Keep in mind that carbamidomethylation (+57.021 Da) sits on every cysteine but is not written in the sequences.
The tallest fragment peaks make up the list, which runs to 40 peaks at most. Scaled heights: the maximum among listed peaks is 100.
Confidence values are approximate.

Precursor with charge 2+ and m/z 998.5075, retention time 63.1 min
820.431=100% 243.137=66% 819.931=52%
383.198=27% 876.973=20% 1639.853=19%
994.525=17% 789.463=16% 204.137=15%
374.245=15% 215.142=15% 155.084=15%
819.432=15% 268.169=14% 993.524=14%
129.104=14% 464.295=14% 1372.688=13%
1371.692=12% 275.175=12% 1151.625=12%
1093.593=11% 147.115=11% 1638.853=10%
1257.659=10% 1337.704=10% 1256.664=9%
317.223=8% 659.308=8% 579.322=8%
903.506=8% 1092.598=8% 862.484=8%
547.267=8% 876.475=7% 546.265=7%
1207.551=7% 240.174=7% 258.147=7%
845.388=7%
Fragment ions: 129.104 [y1-H2O], 147.115 [y1], 204.137 [y2], 317.223 [y3], 464.295 [y4], 579.322 [y5], 659.308 [b7], 789.463 [y7], 845.388 [b8], 903.506 [y8], 1151.625 [y10], 1207.551 [b11], 1337.704 [y11]
Likeliest peptide: DKGETGAWTFNPIDFLGK [confident, 99%]
Chemical formula: C92H134N22O28; Explained intensity: 21%; Bond coverage: 9 of 17; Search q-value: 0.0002; Protein match: Carbonic anhydrase (BTBSAS_10144, A0A1D2KNE6); Taxon: Brochothrix thermosphacta; Observed mass: 1995.000 Da

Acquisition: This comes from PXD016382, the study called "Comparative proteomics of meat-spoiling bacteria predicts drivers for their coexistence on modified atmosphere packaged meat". Recorded for this sample: material: bacterial cells; medium: meat simulation medium; time: exponential growth phase. Enzyme used for proteolysis: trypsin. Instrument and fragmentation method: Q Exactive HF-X, HCD.